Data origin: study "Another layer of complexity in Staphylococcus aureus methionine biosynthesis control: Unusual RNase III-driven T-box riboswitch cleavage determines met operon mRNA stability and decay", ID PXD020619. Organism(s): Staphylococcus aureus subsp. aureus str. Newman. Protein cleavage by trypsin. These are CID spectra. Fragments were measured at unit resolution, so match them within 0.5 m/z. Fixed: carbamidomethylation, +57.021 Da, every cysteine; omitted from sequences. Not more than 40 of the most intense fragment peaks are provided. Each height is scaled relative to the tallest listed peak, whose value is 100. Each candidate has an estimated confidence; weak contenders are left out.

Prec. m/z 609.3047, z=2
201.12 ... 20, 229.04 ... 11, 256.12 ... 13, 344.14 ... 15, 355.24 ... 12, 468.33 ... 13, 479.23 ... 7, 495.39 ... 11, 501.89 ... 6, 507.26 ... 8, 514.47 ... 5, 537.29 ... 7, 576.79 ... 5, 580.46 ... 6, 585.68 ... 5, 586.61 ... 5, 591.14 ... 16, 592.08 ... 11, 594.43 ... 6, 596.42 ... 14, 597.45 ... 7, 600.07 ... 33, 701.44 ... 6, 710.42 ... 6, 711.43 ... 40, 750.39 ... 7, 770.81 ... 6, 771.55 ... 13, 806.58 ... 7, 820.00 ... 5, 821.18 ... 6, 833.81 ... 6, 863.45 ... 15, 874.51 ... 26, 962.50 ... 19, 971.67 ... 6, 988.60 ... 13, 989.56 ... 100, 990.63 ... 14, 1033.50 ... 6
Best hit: DIDYDQIVAR(+10.01)
Conf.: 99%
Modified residues: a heavy SILAC label on R10 | Molecular formula: C46[13C]6H82N10[15N]4O19 | Calculated mass: 1216.5963 Da | Precursor error: -1.2 ppm | Explained intensity: 73% | Cleavages seen: 8 of 9 | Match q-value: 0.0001 | From protein: Haloacid dehalogenase-like hydrolase (NWMN_2221, A0A0H3KIF3) | Position in protein: 198-207
Peaks accounted for:
256.12  y2 +AR(+10.01)
355.24  y3 +V
468.33  y4 +I
596.42  y5 +Q
711.43  y6 +D
874.51  y7 +Y
989.56  y8 +D
495.39  y8^2
229.04  b2 +DI
344.14  b3 +D
507.26  b4 +Y
750.39  b6 +DQ
863.45  b7 +I
962.50  b8 +V
1033.50  b9 +A
201.12  a2
479.23  a4
600.07  p-H2O^2
597.45  y5 13C
990.63  y8 13C